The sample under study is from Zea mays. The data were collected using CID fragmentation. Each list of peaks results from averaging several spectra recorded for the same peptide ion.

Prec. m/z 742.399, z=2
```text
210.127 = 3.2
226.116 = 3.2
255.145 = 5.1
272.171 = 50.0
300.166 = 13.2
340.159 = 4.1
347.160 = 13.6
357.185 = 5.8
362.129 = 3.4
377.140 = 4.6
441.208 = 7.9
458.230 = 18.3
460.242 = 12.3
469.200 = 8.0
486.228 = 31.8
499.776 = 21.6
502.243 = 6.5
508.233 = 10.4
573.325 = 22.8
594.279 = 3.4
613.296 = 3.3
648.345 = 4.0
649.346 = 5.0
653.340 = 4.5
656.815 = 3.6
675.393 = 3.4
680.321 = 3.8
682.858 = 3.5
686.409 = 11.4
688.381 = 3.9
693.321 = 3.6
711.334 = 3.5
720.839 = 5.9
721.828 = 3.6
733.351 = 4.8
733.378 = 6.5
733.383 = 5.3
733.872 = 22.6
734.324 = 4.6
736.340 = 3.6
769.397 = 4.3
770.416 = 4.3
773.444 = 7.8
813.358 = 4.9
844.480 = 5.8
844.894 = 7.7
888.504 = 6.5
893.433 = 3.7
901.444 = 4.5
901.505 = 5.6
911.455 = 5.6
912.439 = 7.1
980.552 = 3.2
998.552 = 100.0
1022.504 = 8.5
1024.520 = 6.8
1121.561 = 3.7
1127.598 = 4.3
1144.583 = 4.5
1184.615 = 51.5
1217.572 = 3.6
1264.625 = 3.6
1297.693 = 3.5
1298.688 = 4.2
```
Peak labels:
- y3, 347.16
- y4, 460.24
- y5, 573.33
- y6, 686.41
- y7, 773.44
- y8, 901.51
- y9, 998.55
- y9²⁺, 499.78
- y10, 1127.60
- y11, 1184.62
- y12, 1297.69
- y12²⁺, 649.35
- b2, 300.17
- b3, 357.19
- b4, 486.23
- b6, 711.33
- b8, 911.46
- b9, 1024.52
- y9-H2O, 980.55
- b6-H2O, 693.32
- b8-H2O, 893.43
- a2, 272.17
- a4, 458.23
- precursor-H2O²⁺, 733.38
- precursor-NH3²⁺, 733.87
- internal PQ, 226.12
- y12 isotope, 1298.69
Putative peptide: WIGEPQSLLIN[+0.9840]GR
Certainty: 99%
Mods: deamidation on N11
Molecular formula: C67H106N18O20
Calculated monoisotopic mass: 1482.7831 Da
Bonds covered: 10 of 12
Order taken from the database: N11-R13